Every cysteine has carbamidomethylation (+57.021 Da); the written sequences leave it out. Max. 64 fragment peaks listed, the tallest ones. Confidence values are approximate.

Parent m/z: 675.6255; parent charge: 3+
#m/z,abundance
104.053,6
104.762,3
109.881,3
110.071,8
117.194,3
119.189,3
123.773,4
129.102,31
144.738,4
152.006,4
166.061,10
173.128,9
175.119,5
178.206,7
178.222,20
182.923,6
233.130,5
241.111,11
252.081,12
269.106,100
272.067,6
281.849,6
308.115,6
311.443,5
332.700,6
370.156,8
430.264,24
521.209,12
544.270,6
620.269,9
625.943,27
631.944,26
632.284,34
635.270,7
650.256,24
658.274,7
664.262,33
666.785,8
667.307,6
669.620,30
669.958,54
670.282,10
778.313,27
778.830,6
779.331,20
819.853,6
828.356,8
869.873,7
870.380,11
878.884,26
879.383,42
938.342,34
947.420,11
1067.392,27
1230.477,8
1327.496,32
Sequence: MHTVKTPYECQECGER
Probability correct: 0.99
Mods: only the fixed ones; Elemental formula: C82H129N25O29S3; Error: -0.2 ppm; Bond coverage: 12 of 15
Fragment assignments: imm M (104.053), imm H (110.071), y1 (175.119), a2 (241.111), b2 (269.106), b3 (370.156), internal TVKT (430.264), y4 (521.209), b9++ (544.270), y15+++ (631.944), y15+++ isotope (632.284), y5 (650.256), y10++ (664.262), parent-H2O+++ (669.620), parent-NH3+++ (669.958), parent-NH3+++ isotope (670.282), y6 (778.313), y12++ (778.830), y13-NH3++ (819.853), y13++ (828.356), y14-H2O++ (869.873), y14-NH3++ (870.380), y14++ (878.884), y14++ isotope (879.383), y7 (938.342), y15++ (947.420), y8 (1067.392), y9 (1230.477), y10 (1327.496)

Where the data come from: Sample details: run type: standard; material: synthetic tryptic peptide pool. MS instrument: Orbitrap Fusion ETD | fragmentation: HCD. Origin: chemical peptide synthesis.